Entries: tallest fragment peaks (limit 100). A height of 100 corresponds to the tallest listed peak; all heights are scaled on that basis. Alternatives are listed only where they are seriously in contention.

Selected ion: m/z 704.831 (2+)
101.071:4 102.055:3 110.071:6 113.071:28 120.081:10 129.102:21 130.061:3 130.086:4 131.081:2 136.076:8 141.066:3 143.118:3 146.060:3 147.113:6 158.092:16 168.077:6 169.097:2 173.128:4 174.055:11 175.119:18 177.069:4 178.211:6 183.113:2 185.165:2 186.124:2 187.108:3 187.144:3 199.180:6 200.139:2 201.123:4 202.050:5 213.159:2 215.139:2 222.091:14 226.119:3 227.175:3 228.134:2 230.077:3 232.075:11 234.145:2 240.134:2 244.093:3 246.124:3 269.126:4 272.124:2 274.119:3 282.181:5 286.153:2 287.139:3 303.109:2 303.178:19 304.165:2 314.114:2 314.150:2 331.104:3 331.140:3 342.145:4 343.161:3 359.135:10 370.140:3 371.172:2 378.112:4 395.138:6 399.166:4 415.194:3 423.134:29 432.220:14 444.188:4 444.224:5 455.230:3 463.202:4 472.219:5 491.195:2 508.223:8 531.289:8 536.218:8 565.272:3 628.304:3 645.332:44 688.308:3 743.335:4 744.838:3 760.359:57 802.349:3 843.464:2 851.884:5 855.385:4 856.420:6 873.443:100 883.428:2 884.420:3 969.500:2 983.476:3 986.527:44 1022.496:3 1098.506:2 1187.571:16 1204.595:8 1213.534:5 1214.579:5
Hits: no peptide assigned
Measured neutral mass: 1407.647 Da

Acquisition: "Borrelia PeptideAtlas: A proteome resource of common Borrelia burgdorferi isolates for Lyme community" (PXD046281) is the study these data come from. Taxonomy: Borreliella burgdorferi. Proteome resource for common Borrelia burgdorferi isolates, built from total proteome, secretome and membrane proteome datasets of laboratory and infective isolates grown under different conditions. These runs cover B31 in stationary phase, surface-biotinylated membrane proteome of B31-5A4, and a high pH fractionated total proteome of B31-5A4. The sample: run type: fraction series; strain: B31-5A4; extract: total proteome, high pH reversed-phase fractionation; fraction: fraction 14.